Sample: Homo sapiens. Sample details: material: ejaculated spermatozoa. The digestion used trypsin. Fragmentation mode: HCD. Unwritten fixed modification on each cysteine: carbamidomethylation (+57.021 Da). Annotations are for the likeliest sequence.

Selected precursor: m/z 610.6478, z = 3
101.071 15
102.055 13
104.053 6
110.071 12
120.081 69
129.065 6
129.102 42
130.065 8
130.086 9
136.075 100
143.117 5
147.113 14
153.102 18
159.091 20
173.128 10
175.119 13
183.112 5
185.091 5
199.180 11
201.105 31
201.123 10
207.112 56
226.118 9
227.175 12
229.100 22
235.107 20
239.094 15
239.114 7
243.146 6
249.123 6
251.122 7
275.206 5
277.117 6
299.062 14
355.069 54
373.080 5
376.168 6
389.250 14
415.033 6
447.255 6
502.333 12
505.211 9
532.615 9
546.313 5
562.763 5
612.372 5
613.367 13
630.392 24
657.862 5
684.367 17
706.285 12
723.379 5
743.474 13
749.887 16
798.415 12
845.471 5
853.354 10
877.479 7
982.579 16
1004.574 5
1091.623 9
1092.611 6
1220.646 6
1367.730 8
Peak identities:
m/z 101.071: imm Q
m/z 102.055: imm E
m/z 104.053: imm M
m/z 120.081: imm F
m/z 129.102: y1-H2O
m/z 130.086: y1-NH3
m/z 136.075: imm Y
m/z 147.113: y1
m/z 201.105: internal PM-CO
m/z 207.112: a2
m/z 229.100: internal PM
m/z 235.107: b2
m/z 243.146: internal NK
m/z 249.123: internal FE-CO
m/z 275.206: y2
m/z 277.117: internal FE
m/z 376.168: internal PMF
m/z 389.250: y3
m/z 502.333: y4
m/z 505.211: internal PMFE
m/z 532.615: y13+++
m/z 546.313: y9++
m/z 613.367: y5-NH3
m/z 630.392: y5
m/z 684.367: y11++
m/z 706.285: internal PMFESN
m/z 743.474: y6
m/z 749.887: y12++
m/z 798.415: y13++
m/z 1091.623: y9
m/z 1367.730: y11
Top hit: YAPMFESNFIQINKK
Match probability: 0.99
Other candidates: -
Modified residues: none
Calculated monoisotopic mass: 1828.9182 Da
Precursor mass error: +1.8 ppm
Intensity explained: 64%
Taxon: Homo sapiens
Neutral mass: 1828.922 Da